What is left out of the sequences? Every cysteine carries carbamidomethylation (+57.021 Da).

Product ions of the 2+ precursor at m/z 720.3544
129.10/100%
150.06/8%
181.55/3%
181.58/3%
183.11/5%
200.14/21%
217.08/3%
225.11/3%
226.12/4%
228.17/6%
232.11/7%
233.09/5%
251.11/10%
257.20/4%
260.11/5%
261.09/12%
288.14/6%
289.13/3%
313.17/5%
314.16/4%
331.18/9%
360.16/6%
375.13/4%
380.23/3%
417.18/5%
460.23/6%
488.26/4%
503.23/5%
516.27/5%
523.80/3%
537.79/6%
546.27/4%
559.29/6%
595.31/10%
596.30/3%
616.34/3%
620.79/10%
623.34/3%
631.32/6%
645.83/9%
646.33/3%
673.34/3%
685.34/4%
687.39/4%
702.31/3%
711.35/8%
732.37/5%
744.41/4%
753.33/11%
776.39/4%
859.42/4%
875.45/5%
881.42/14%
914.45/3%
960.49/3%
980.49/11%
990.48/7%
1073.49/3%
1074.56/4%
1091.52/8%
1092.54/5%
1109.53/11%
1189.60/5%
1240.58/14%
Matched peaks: b2+ = 200.14, y10+ = 1240.58, y7+ = 881.42, internal-ME = 261.09, y6+ = 753.33, y9+ = 1109.53, y8+ = 980.49, b10++ = 595.31, y2+ = 251.11, y10++ = 620.79, b3+ = 331.18, b11++ = 645.83, y1+ = 150.06, parent-H2O++ = 711.35, y9-H2O+ = 1091.52, internal-CV-CO = 232.11, internal-MEV = 360.16, b5+ = 559.29, b4+ = 460.23, internal-VK = 228.17, b9++ = 537.79, b10+ = 1189.60, b2-NH3+ = 183.11, y2-H2O+ = 233.09, internal-KCVD = 503.23, internal-CV = 260.11, b3-H2O+ = 313.17, internal-KK = 257.20, b8++ = 488.26, b6+ = 687.39, internal-CVD = 375.13, y9-H2O++ = 546.27, internal-KC = 289.13
Candidates:
1. AKMEVKKCVDTM - 0.99
Modified residues: only the fixed ones
Monoisotopic mass: 1438.6982 Da
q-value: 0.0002
Protein's organism: Homo sapiens
Measured neutral mass: 1438.694 Da
Residues whose order the peaks leave open: A1-K2, K7-C8

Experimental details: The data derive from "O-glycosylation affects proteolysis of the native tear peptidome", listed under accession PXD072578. The sample material stems from Homo sapiens. Recorded for this sample: material: tear fluid; extract: endogenous peptides (10 kDa filtrate). The experiment did not involve protease digestion of the sample. For these measurements the instrument was Orbitrap Eclipse and fragmentation was done by HCD.